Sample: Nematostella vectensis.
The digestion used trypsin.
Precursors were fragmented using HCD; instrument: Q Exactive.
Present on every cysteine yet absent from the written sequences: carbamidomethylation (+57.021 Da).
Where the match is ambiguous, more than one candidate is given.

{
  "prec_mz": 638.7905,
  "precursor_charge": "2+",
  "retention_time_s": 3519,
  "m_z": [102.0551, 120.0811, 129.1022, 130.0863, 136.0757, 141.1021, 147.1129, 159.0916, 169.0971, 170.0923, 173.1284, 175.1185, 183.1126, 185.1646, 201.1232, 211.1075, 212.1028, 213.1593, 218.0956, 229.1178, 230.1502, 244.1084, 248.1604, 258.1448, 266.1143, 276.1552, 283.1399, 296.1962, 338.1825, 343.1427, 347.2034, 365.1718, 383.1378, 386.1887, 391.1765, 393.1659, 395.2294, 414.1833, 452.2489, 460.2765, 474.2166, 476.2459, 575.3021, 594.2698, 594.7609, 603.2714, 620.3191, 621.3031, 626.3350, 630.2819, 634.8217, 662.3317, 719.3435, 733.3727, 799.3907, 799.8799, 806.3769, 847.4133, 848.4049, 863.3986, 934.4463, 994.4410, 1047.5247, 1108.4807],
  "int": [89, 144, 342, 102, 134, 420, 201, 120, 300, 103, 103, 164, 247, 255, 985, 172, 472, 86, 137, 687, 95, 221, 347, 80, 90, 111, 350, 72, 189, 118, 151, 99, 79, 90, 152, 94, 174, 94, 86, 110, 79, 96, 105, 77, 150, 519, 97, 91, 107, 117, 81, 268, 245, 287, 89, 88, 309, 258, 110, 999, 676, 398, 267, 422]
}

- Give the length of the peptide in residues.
  12 residues in total.

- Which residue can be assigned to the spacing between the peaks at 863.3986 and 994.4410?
  Gap of 131.0424 observed, consistent with residue mass 131.0405 for methionine (M).

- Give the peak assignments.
  863.3986 (y(8)) | 603.2714 (y(11)(2+)) | 1108.4807 (y(10)) | 141.1021 (a(2)) | 994.4410 (y(9)) | 283.1399 (b(3)) | 806.3769 (y(7)) | 169.0971 (b(2)) | 662.3317 (y(5)) | 719.3435 (y(6)) | 175.1185 (y(1)) | 347.2034 (y(3)) | 594.7609 (y(11)-NH3(2+)) | 159.0916 (imm W) | 343.1427 (internal PNM) | 630.2819 (precursor-NH3(2+)) | 476.2459 (y(4)) | 414.1833 (b(4)) | 266.1143 (b(3)-NH3) | 102.0551 (imm E) | 594.2698 (y(11)-H2O(2+))

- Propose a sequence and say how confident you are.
  APNMGSGWETAR - near certain, 99%
Apparently also in the isolation window: EVISNASDALEK (2+, m/z 638.32): 147.1129 (y(1)) | 229.1178 (b(2)) | 276.1552 (y(2)) | 460.2765 (y(4)) | 575.3021 (y(5)) | 733.3727 (y(7)) | 847.4133 (y(8)) | 934.4463 (y(9)) | 1047.5247 (y(10))